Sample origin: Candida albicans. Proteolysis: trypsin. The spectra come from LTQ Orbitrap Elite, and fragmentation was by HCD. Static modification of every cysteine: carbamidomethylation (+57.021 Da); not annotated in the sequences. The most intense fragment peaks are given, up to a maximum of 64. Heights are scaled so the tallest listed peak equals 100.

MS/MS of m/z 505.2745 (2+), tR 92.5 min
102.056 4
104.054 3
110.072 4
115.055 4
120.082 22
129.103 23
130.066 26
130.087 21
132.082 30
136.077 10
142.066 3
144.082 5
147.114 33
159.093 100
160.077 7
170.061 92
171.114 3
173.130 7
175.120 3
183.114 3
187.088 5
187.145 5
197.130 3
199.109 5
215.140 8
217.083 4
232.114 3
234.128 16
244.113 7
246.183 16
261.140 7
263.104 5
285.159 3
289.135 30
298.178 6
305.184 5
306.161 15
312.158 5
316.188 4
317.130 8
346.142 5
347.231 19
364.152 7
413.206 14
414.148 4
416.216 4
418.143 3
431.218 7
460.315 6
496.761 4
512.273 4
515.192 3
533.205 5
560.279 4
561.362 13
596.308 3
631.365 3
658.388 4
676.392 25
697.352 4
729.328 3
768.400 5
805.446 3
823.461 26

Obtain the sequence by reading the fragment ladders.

Precursor m/z 505.2745, charge 2+, neutral mass 1008.534 Da.

y-ion ladder, read starting at the C-terminus, from H2O plus a proton (19.018):
y1 147.114: +128.096 = K
y2 246.183: +99.069 = V
y3 347.231: +101.048 = T
y4 460.315: +113.084 = L/I
y5 561.362: +101.047 = T
y6 676.392: +115.030 = D
y7 823.461: +147.069 = F
The whole peptide (MH+) lies 186.08 above the last y ion, matching W

The matched sequence, WFDTLTVK, has a theoretical mass of 1008.528 Da. The mass differences alone cannot distinguish L from I.

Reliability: 0.99
Assignments: 147.114 is y1, 246.183 is y2, 347.231 is y3, 460.315 is y4, 561.362 is y5, 676.392 is y6, 823.461 is y7, 129.103 is y1-H2O, 130.087 is y1-NH3, 658.388 is y6-H2O, 805.446 is y7-H2O, 306.161 is a2, 496.761 is precursor-NH3²⁺, 187.145 is TL-CO internal, 197.130 is TL-H2O internal, 215.140 is TL internal, 217.083 is DT internal, 263.104 is FD internal, 298.178 is TLT-H2O internal, 316.188 is TLT internal, 346.142 is FDT-H2O internal, 364.152 is FDT internal, 431.218 is DTLT internal, 120.082 is immonium F, 159.093 is immonium W
Probably co-isolated: INGMDVLATYQASK/3 at m/z 504.26, with 285.159 is b3, 305.184 is y3, 596.308 is y5, 697.352 is y6